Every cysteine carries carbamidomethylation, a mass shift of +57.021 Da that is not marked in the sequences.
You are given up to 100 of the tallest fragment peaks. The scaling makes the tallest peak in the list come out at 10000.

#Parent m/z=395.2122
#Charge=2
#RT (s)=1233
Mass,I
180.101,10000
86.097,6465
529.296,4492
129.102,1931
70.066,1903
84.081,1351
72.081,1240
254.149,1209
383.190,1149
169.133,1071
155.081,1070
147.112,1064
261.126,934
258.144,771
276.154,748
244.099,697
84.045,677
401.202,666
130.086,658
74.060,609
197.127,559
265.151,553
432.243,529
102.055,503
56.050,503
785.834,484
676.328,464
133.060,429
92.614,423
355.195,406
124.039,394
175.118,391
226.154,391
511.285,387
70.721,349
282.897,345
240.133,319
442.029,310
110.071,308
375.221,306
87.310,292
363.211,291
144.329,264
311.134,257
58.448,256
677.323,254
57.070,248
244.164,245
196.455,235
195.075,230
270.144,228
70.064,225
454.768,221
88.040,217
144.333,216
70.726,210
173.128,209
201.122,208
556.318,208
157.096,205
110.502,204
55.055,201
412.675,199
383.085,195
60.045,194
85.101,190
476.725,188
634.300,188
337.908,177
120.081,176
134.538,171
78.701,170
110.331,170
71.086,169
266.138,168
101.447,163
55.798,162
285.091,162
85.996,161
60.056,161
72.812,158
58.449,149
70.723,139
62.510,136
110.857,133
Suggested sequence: LM(ox)PGVEK (99%)
PTMs: oxidation on M2
Formula: C34H60N8O11S
Calculated monoisotopic mass: 788.4102 Da
Share of listed intensity explained: 50%
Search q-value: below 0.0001
Source protein: Pseudouridine-5'-phosphatase (PUDP, A0A671YEZ5)
Protein positions: 94-100
Measured neutral mass: 788.410 Da
Order not shown by the fragments: none
Peaks accounted for: y1 147.11, y2 276.15, y3 375.22, y4 432.24, y5 529.30, y5++ 265.15, y6 676.33, b2 261.13, y1-H2O 129.10, y1-NH3 130.09, y2-H2O 258.14, y5-H2O 511.29, b2-CH4SO 197.13, parent-CH4SO++ 363.21, int. PGV 254.15, int. PGVE 383.19, imm P 70.07, imm V 72.08, imm E-H2O 84.05, imm K-NH3 84.08, imm L/I 86.10, imm E 102.06

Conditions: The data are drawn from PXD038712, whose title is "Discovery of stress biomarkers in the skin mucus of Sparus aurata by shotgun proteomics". The sample was obtained from Sparus aurata. Experimental condition: material: skin mucus; treatment: hypoxia. Enzyme used for proteolysis: trypsin. Data were collected on Q Exactive.